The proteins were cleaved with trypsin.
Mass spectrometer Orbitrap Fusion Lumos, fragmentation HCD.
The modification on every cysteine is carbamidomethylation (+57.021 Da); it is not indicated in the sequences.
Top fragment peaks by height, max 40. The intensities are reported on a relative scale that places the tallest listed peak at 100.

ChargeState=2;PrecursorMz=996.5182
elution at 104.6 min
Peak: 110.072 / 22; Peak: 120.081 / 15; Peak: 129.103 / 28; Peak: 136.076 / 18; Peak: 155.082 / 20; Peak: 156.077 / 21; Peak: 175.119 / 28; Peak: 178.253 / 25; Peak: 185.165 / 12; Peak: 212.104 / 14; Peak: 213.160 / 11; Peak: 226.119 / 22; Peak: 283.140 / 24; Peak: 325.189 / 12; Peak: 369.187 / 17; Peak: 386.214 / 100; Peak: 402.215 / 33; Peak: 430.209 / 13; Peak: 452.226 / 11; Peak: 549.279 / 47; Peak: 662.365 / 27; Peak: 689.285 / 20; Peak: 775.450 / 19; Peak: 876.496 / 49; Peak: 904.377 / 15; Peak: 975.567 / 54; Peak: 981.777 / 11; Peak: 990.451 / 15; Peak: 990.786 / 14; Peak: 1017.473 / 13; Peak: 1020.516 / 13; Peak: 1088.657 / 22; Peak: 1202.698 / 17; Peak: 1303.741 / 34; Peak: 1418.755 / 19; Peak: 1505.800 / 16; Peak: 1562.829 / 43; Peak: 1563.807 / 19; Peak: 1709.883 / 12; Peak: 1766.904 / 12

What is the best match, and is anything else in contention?
PGAGFGSDTNIVTLLYPGGR
Conf.: very strong
Alternatives: none in contention

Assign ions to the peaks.
imm F 120.081
imm Y 136.076
b2 155.082
y1 175.119
int(IV-CO) 185.165
int(PGG) 212.104
int(IV) 213.160
b3 226.119
b4 283.140
y4-NH3 369.187
y4 386.214
a5 402.215
b5 430.209
y5 549.279
y6 662.365
b8 689.285
y7 775.450
y8 876.496
b10 904.377
y9 975.567
b11 1017.473
y10 1088.657
y11 1202.698
y12 1303.741
y13 1418.755
y14 1505.800
y15 1562.829
y16 1709.883
y17 1766.904

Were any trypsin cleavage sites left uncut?
Zero.

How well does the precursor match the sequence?
+5.3 ppm, based on a calculated m/z of 996.5129.

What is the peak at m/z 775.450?
Peak m/z 775.450 -> y7: the last 7 residues (LLYPGGR), charge 1+.